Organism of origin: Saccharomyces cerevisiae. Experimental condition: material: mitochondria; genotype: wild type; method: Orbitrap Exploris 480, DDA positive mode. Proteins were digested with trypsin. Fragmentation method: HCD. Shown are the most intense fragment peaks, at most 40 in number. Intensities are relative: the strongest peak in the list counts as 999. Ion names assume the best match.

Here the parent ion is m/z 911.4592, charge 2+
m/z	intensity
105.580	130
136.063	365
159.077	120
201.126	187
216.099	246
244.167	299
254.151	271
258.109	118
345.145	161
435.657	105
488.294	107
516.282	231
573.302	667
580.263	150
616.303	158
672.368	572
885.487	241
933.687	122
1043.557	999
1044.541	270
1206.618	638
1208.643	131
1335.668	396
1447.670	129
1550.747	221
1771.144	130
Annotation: 244.167 = y2 +PK, 516.282 = y5 +GTN, 573.302 = y6 +G, 672.368 = y7 +V, 885.487 = y9 +NV, 1043.557 = y11 +GT, 1206.618 = y12 +Y, 1335.668 = y13 +E, 1550.747 = y15 +SQ, 159.077 = b2 +AS, 616.303 = b6, 254.151 = b3-18, 1447.670 = b15-17, 201.126 = internal SI, 216.099 = internal SQ, 258.109 = internal QE, 345.145 = internal SQE
Assignment: ASISQEYGTNVVGGTNPK
Match probability: 99%
Modifications: none; Molecular formula: C77H124N22O29; Calculated monoisotopic mass: 1820.8905 Da; Intensity explained: 79%; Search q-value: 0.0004; From protein: Succinate--CoA ligase [ADP-forming] subunit alpha, mitochondrial (LSC1, P53598); Location: 53-70; Species: Saccharomyces cerevisiae; Measured neutral mass: 1820.904 Da; Residues whose order the peaks leave open: A1-S2, S4-Q5, G8-T9, N10-V11, G14-N16, P17-K18